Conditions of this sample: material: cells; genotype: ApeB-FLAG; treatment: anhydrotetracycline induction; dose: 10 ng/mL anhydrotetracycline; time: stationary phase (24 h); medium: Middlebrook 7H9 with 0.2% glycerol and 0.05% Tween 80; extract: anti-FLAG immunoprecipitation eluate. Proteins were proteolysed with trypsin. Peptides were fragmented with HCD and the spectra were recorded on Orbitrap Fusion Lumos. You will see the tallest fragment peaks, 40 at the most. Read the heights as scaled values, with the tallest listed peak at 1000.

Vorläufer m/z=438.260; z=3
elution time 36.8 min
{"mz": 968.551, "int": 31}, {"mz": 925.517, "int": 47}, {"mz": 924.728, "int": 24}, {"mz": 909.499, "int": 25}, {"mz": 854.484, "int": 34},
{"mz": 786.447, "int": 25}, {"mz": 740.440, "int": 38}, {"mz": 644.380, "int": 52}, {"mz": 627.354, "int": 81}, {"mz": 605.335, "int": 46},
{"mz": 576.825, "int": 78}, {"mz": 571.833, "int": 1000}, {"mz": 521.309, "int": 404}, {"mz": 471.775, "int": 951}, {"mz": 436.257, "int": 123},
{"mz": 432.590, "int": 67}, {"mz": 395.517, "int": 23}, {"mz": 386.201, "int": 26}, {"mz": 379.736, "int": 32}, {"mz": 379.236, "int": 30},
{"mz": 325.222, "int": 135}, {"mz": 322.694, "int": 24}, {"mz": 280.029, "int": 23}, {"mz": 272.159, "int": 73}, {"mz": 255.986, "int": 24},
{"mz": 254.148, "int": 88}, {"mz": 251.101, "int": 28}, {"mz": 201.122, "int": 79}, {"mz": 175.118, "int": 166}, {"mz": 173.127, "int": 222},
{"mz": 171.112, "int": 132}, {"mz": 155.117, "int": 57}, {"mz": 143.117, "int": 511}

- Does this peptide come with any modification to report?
  Negative.

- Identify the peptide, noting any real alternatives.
  GLTVANLAELRR - confident

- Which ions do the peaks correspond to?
  143.12 = a2, 171.11 = b2, 173.13 = int TV-CO, 175.12 = y1, 201.12 = int TV, 254.15 = b3-H2O, 272.16 = b3, 322.69 = y5^2, 379.24 = y6^2, 386.20 = int TVAN, 436.26 = y7^2, 471.78 = y8^2, 521.31 = y9^2, 571.83 = y10^2, 627.35 = y5-NH3, 644.38 = y5, 854.48 = y7-NH3, 925.52 = y8-NH3

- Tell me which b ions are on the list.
  b2 and b3.